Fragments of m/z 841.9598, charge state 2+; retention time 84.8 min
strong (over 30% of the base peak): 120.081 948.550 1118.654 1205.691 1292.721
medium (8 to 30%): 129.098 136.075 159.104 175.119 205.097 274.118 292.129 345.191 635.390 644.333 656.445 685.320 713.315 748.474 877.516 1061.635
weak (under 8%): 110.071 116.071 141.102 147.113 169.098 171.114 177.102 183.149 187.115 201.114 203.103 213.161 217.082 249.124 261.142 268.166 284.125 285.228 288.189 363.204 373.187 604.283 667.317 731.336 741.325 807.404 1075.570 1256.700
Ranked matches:
  FGSVSSGLAELSLFLR | 99%
Monoisotopic mass: 1681.9039 Da | Matched intensity: 67% | Observed mass: 1681.905 Da | Residues the ladder does not order: F1-G2, S12-L15
Ions assigned: 175.119 -> y(1), 635.390 -> y(5), 748.474 -> y(6), 877.516 -> y(7), 948.550 -> y(8), 1061.635 -> y(9), 1118.654 -> y(10), 1205.691 -> y(11), 1292.721 -> y(12), 205.097 -> b(2), 292.129 -> b(3), 274.118 -> b(3)-H2O, 373.187 -> b(4)-H2O, 177.102 -> a(2), 171.114 -> GL internal, 120.081 -> imm. F

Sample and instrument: Peptides were produced with trypsin as the protease.